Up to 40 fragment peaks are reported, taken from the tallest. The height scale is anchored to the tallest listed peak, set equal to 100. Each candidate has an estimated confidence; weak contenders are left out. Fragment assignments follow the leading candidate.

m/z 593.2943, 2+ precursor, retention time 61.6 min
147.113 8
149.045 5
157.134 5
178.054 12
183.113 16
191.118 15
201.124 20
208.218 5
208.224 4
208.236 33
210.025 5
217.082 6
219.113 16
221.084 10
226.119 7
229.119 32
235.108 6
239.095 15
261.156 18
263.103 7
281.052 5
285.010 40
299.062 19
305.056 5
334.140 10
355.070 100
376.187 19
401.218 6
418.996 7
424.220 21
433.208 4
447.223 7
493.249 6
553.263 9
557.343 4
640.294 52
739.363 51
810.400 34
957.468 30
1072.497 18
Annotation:
mz,ion
147.113,y1
191.118,internal FA-CO
201.124,a2
217.082,internal SE
219.113,internal FA
229.119,b2
235.108,internal DF-CO
261.156,y2
263.103,internal DF
334.140,internal DFA
376.187,b3
424.220,y3
433.208,internal DFAV
447.223,b4
553.263,y4
640.294,y5
739.363,y6
810.400,y7
957.468,y8
1072.497,y9
Potential peptides:
1) LDFAVSEYNK 99%
Modified residues: none | Molecular formula: C54H80N12O18 | Mass error: +2.3 ppm | Intensity explained: 55% | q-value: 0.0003 | Source protein: Cystatin-C (Cst3, P21460) | Taxon: Mus musculus | Observed mass: 1184.574 Da | Specificity: one end was not made by the enzyme

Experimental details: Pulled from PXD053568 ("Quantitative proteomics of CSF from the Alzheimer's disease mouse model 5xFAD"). This sample is of Mus musculus origin. The study tests how amyloid pathology in the 5xFAD Alzheimer's disease mouse model changes the cerebrospinal fluid proteome, using an improved CSF collection method. CSF from 7-month-old 5xFAD mice and wild-type littermates (n = 5 each) was analysed by label-free LC-MS/MS with both data-dependent and data-independent acquisition. Sample details: material: cerebrospinal fluid. Proteolysis: trypsin. Mass spectrometer Q Exactive HF, fragmentation HCD.